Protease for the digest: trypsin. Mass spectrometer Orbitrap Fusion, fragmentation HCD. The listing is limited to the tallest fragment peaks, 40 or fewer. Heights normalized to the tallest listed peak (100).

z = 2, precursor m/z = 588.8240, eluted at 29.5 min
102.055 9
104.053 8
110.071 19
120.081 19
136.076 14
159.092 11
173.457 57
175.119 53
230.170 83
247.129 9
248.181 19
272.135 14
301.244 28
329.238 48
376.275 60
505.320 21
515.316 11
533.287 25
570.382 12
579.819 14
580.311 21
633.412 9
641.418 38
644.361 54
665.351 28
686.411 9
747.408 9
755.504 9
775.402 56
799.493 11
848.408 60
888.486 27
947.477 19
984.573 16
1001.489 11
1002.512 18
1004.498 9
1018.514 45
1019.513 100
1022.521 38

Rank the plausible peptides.
(+229.16)-VWEMLNR
Chance of being right: 0.99
Other contenders: n/a

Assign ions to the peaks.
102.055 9 immonium E
104.053 8 immonium M
110.071 19 ?
120.081 19 ?
136.076 14 ?
159.092 11 immonium W
173.457 57 ?
175.119 53 y1
230.170 83 intact tag
247.129 9 ?
248.181 19 ?
272.135 14 y2-NH3
301.244 28 a1
329.238 48 b1
376.275 60 ?
505.320 21 ?
515.316 11 b2
533.287 25 y4
570.382 12 ?
579.819 14 prec-H2O++
580.311 21 prec-NH3++
633.412 9 ?
641.418 38 ?
644.361 54 b3
665.351 28 ?
686.411 9 ?
747.408 9 a4
755.504 9 ?
775.402 56 b4
799.493 11 ?
848.408 60 y6
888.486 27 b5
947.477 19 ?
984.573 16 ?
1001.489 11 ?
1002.512 18 ?
1004.498 9 ?
1018.514 45 ?
1019.513 100 ?
1022.521 38 ?

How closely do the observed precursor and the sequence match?
The mass error is +0.9 ppm, as the calculated m/z is 588.8235.

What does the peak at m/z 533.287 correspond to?
That peak, m/z 533.287, is y4: the last 4 residues (MLNR), charge 1+.

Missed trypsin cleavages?
There are none.

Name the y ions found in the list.
y1, y4 and y6.